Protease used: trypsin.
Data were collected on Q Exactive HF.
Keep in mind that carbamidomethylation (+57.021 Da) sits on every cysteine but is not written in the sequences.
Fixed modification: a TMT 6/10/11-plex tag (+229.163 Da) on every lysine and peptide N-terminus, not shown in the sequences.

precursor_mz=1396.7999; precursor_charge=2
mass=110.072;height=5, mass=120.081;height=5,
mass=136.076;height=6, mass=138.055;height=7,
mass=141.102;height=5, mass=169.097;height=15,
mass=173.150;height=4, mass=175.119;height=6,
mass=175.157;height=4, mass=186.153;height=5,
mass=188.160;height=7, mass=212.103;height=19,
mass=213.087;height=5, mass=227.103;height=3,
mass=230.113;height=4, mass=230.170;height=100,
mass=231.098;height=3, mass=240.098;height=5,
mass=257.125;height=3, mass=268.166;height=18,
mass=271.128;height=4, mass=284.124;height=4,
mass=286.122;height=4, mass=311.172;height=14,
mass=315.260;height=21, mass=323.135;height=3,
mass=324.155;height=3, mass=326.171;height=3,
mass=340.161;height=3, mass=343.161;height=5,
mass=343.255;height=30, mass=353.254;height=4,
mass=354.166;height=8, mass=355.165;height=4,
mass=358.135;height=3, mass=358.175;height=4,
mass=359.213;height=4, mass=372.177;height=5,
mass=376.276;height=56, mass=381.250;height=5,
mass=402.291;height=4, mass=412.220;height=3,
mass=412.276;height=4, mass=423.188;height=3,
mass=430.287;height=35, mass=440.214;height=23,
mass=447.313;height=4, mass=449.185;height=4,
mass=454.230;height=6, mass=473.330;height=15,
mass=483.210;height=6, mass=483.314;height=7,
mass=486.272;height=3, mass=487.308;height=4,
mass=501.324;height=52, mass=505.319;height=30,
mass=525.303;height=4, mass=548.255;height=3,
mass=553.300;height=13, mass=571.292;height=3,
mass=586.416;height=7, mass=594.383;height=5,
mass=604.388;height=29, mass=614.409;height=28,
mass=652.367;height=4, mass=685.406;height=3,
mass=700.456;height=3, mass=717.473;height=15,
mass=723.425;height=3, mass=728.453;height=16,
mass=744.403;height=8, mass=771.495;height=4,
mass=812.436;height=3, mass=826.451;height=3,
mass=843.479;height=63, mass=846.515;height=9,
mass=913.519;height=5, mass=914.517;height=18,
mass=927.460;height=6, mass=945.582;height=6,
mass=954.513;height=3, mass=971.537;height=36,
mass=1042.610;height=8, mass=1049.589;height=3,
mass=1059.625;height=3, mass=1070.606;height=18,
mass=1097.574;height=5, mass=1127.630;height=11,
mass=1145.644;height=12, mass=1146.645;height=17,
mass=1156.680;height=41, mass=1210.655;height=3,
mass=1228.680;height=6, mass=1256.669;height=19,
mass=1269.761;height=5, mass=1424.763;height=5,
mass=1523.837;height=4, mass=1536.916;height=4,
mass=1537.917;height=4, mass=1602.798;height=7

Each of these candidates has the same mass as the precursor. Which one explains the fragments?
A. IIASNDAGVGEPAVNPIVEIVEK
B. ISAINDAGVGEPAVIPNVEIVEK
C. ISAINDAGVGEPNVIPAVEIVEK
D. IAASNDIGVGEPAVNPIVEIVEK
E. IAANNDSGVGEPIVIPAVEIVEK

ISAINDAGVGEPAVIPNVEIVEK, listed as B.

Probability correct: 99%
Annotation:
| m/z | ion |
|---|---|
| 141.102 | int(PA-CO) |
| 169.097 | int(PA) |
| 212.103 | int(PN) |
| 227.103 | int(EP) |
| 230.170 | whole tag |
| 268.166 | int(PAV) |
| 284.124 | int(GEP) |
| 311.172 | int(PNV) |
| 315.260 | a1 |
| 343.161 | int(IND) |
| 343.255 | b1 |
| 355.165 | int(GEPA) |
| 358.135 | int(NDAG) |
| 376.276 | y1 |
| 381.250 | int(PAVI) |
| 402.291 | a2 |
| 412.276 | b2-H2O |
| 430.287 | b2 |
| 440.214 | int(PNVE) |
| 473.330 | a3 |
| 483.314 | b3-H2O |
| 487.308 | y2-H2O |
| 501.324 | b3 |
| 505.319 | y2 |
| 553.300 | int(PNVEI) |
| 586.416 | a4 |
| 604.388 | y3 |
| 614.409 | b4 |
| 652.367 | int(PNVEIV) |
| 700.456 | a5 |
| 717.473 | y4 |
| 728.453 | b5 |
| 826.451 | b6-NH3 |
| 843.479 | b6 |
| 846.515 | y5 |
| 914.517 | b7 |
| 945.582 | y6 |
| 954.513 | b8-NH3 |
| 971.537 | b8 |
| 1042.610 | a9 |
| 1059.625 | y7 |
| 1070.606 | b9 |
| 1127.630 | b10 |
| 1146.645 | y20(2+) |
| 1156.680 | y8 |
| 1228.680 | a11 |
| 1256.669 | b11 |
| 1269.761 | y9 |
| 1424.763 | b13 |
| 1523.837 | b14 |
| 1536.916 | y12 |
| 1537.917 | y12 M+1 |